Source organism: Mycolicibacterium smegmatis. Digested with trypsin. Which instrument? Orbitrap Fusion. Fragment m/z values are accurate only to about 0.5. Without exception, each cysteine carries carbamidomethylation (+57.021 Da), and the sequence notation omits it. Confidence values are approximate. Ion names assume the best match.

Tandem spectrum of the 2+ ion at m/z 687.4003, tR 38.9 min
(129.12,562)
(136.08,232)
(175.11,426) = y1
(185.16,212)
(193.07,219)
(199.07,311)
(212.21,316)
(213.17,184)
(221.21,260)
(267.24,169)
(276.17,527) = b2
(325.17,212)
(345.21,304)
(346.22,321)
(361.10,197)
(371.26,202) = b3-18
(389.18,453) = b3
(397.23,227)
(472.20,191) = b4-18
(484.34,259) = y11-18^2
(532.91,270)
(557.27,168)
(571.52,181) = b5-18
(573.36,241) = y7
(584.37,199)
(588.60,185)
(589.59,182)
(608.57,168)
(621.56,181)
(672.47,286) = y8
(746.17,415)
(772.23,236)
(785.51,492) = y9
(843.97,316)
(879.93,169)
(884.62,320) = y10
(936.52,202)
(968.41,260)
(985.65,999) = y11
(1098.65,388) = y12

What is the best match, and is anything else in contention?
M(+15.99)KITVLVGGVGGAR
ID confidence: 99%
Not ruled out: none

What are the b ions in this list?
b2 and b3.

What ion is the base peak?
Peak at m/z 985.65, assigned y11: the last 11 residues (TVLVGGVGGAR), charge 1+.

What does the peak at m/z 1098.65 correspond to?
The ion at m/z 1098.65 is y12, corresponding to the last 12 residues (ITVLVGGVGGAR), charge 1+.

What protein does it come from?
Phosphoenolpyruvate transferase (fbiA, A0QTG2), residues 1 to 14.